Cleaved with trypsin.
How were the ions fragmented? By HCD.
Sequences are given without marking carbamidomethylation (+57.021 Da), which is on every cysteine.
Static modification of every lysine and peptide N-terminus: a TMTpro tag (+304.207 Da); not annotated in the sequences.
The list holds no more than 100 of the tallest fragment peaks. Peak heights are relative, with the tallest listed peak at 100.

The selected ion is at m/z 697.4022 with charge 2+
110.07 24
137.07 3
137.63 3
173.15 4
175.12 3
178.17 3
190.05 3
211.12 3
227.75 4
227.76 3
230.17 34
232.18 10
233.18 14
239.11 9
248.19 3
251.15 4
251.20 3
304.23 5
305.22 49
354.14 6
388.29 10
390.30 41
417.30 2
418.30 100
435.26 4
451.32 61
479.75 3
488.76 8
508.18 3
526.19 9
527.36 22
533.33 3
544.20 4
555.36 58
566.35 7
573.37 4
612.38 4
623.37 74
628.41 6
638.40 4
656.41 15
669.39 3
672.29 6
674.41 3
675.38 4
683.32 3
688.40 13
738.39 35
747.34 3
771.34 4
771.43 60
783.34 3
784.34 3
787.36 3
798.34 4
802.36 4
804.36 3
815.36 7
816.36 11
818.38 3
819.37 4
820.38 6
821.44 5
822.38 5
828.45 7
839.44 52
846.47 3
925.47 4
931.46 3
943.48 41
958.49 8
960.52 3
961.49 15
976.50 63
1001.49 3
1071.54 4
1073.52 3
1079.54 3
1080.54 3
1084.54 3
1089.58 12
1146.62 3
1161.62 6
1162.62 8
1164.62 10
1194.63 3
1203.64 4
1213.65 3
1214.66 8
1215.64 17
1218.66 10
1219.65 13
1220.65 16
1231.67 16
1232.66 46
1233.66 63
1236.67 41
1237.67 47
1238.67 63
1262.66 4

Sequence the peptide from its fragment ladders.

Converting the precursor at m/z 697.4022 (2+) to neutral mass gives 1392.790 Da.

y fragments, read from the C-terminus, starting with one water and one proton (19.018):
y1 451.32: +432.30 = K(+304.21)
y2 566.35: +115.03 = D
y3 623.37: +57.02 = G
y4 738.39: +115.02 = D
y5 839.44: +101.05 = T
y6 976.50: +137.06 = H
Final y -> MH+: 417.30 = L/I with the terminal +304.21

b series from the N-terminal end, starting value H+ (1.007):
b1 418.30: +417.29 = L/I with the terminal +304.21
b2 555.36: +137.06 = H
b3 656.41: +101.05 = T
b4 771.43: +115.02 = D
b5 828.45: +57.02 = G
b6 943.48: +115.03 = D
Spacing between the final b ion and MH+ minus water: 432.31 = K(+304.21)

Peptide matched to the spectrum: LHTDGDK, computed mass 1392.786 Da. These steps cannot tell L from I.

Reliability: very high, 99%
Explained peaks: y1 = 451.32, y2 = 566.35, y3 = 623.37, y4 = 738.39, y5 = 839.44, y6 = 976.50, y6^2 = 488.76, b1 = 418.30, b2 = 555.36, b3 = 656.41, b4 = 771.43, b5 = 828.45, b6 = 943.48, y5-H2O = 821.44, y6-H2O = 958.49, y6-H2O^2 = 479.75, b3-H2O = 638.40, b6-H2O = 925.47, a1 = 390.30, a2 = 527.36, a3 = 628.41, p-H2O^2 = 688.40, internal HT-CO = 211.12, internal HT = 239.11, internal HTD = 354.14, immonium H = 110.07, tag ion = 305.22